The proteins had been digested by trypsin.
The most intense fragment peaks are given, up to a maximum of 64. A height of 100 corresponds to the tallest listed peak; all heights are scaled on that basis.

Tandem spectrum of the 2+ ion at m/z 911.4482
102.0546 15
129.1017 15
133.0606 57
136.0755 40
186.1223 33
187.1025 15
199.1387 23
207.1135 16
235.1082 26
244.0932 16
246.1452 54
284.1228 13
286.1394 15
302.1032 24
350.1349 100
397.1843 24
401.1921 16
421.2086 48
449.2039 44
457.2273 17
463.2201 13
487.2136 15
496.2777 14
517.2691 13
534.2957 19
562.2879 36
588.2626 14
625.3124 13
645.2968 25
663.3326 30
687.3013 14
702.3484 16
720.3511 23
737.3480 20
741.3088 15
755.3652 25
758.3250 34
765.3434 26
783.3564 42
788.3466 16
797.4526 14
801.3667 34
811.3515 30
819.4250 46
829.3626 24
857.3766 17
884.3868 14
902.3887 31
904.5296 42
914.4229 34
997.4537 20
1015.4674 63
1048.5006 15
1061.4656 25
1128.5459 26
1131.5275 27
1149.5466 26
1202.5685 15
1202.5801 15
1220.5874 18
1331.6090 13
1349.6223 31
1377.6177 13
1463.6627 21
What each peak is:
y1: 133.0606
y2: 246.1452
b2: 235.1082
b3: 350.1349
b4: 463.2201
b5: 562.2879
b6: 663.3326
b7: 720.3511
b8: 819.4250
b10: 1048.5006
b11: 1149.5466
b12: 1220.5874
b13: 1349.6223
b14: 1463.6627
b7-H2O: 702.3484
b11-H2O: 1131.5275
b12-H2O: 1202.5685
b13-H2O: 1331.6090
a2: 207.1135
a5: 534.2957
Imm-E: 102.0546
Imm-Y: 136.0755
Putative peptide: YADIVTGVNDTAENLIN
Estimated probability: 0.99
Could also be: n/a
PTMs: none
Theoretical neutral mass: 1820.8792 Da
Intensity explained: 40%
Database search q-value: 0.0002
Cleavage: one end was not made by the enzyme
Residues whose order the peaks leave open: Y1-A2, N9-D10